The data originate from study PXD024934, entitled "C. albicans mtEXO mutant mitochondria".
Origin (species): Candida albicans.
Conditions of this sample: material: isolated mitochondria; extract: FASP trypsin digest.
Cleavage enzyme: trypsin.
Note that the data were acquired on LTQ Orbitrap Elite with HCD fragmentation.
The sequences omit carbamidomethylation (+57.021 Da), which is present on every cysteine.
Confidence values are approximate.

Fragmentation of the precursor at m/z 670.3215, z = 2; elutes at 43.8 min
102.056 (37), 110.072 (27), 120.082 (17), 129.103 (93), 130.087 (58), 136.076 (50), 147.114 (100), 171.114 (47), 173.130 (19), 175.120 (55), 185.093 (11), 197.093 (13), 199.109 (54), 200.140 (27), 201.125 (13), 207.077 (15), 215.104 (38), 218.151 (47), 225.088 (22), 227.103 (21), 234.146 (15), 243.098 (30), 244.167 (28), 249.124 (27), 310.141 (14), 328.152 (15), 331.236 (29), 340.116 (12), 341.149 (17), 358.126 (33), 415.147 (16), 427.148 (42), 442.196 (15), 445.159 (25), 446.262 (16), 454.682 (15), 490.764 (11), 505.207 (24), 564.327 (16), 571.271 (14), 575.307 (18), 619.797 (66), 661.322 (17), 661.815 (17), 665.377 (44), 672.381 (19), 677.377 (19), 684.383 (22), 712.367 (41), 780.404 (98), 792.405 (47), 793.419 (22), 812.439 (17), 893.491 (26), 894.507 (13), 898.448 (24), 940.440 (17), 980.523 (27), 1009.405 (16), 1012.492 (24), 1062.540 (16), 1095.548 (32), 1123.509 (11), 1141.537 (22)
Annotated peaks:
102.06 → immonium E
110.07 → immonium H
129.10 → y1-H2O
130.09 → y1-NH3
147.11 → y1
171.11 → a2
199.11 → b2
200.14 → y2-H2O
201.13 → y2-NH3
218.15 → y2
310.14 → b3-H2O
328.15 → b3
331.24 → y3
341.15 → internal PEN
442.20 → b4
446.26 → y4
505.21 → b8++
571.27 → y9++
575.31 → y5
619.80 → y10++
661.32 → parent-H2O++
712.37 → y6
898.45 → y7
1009.41 → b8
1012.49 → y8
1141.54 → y9
Proposed peptide: TPENWHEDLAK, probability 0.99
Chemical formula: C59H86N16O20
Monoisotopic mass: 1338.6204 Da
Precursor mass error: +6.0 ppm
Explained intensity: 47%
Backbone bonds with an ion: 10 of 10
Protein's organism: Candida albicans
Order not fixed by the main ion series: none